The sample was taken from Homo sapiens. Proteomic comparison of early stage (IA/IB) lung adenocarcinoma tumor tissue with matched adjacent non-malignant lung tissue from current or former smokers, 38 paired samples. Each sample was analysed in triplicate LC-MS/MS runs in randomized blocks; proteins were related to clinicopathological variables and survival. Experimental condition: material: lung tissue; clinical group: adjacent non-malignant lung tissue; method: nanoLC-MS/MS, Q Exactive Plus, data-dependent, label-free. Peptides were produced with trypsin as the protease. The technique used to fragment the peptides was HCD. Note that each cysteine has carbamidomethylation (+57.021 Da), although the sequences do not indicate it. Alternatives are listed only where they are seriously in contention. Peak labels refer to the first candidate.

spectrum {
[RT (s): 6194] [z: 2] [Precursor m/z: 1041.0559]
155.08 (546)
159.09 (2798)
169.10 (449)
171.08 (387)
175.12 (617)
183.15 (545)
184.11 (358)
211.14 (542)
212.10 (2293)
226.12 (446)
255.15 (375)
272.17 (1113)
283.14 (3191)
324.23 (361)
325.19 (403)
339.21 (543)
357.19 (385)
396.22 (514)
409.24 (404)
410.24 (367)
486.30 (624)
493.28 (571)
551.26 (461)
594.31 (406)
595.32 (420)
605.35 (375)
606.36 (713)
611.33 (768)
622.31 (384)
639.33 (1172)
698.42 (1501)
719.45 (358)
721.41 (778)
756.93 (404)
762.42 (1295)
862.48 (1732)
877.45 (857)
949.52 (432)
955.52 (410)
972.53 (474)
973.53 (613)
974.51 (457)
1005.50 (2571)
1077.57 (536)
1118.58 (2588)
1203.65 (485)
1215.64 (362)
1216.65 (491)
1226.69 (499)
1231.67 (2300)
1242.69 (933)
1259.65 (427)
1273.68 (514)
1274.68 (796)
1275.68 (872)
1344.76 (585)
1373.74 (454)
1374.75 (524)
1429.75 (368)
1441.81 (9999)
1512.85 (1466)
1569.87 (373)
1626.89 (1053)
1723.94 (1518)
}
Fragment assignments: W immonium = 159.09; int(AP) = 169.10; y1 = 175.12; int(PI-CO) = 183.15; int(PN-CO) = 184.11; int(PI) = 211.14; int(PN) = 212.10; y2-NH3 = 255.15; y2 = 272.17; int(PNA) = 283.14; int(PIL) = 324.23; b3 = 357.19; int(NAPI) = 396.22; y4 = 486.30; int(PNAPI) = 493.28; b5-NH3 = 551.26; int(PNAPIL) = 606.36; a6 = 611.33; b6 = 639.33; y12++ = 721.41; y13++ = 756.93; y6 = 762.42; y15++ = 862.48; y7 = 877.45; y16++ = 955.52; y8 = 1005.50; y9 = 1118.58; y10 = 1231.67; y11 = 1344.76; y12 = 1441.81; y13 = 1512.85; y14 = 1626.89; y15 = 1723.94
Assignment: IGWPNAPILIQDFETLPR selected as M+1 0.90
Mods: none | Calculated monoisotopic mass: 2079.1153 Da | Backbone bonds with an ion: 14 of 17 | Protein's organism: Homo sapiens | Neutral mass: 2080.097 Da (M+1 peak) | Order taken from the database: I1-G2, F13-E14, T15-L16